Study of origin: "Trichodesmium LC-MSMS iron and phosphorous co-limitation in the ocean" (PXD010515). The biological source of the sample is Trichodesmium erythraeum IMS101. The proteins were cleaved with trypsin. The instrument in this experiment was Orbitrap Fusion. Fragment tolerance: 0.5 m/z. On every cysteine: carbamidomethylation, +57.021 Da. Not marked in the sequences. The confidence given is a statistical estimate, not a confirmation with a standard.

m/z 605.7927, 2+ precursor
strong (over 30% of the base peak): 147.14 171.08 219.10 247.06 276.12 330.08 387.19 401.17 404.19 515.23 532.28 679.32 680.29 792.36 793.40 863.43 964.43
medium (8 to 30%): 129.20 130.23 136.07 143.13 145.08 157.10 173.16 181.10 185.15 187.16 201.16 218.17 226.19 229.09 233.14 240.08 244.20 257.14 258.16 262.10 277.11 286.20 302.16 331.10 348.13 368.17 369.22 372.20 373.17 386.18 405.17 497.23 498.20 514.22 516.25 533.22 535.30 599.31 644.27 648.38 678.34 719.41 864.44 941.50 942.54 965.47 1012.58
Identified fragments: y1 147.14, a2 219.10, b2-H2O 229.09, b2 247.06, y2-H2O 258.16, y2 276.12, b3-H2O 330.08, b3 348.13, y3-H2O 386.18, y3-NH3 387.19, b4-H2O 401.17, y3 404.19, y3 iso1 405.17, b5-H2O or y4-H2O 514.22, y4 532.28, y5 679.32, y5 iso1 680.29, y6 792.36, y6 iso1 793.40, y7 863.43, y7 iso1 864.44, y8 964.43, y8 iso1 965.47
Best hit: DMTALFQQEK
Confidence: 0.99
Mods: none; Calculated mass: 1209.5700 Da; Bond coverage: 8 of 9; Stretches of unproven order: D1-M2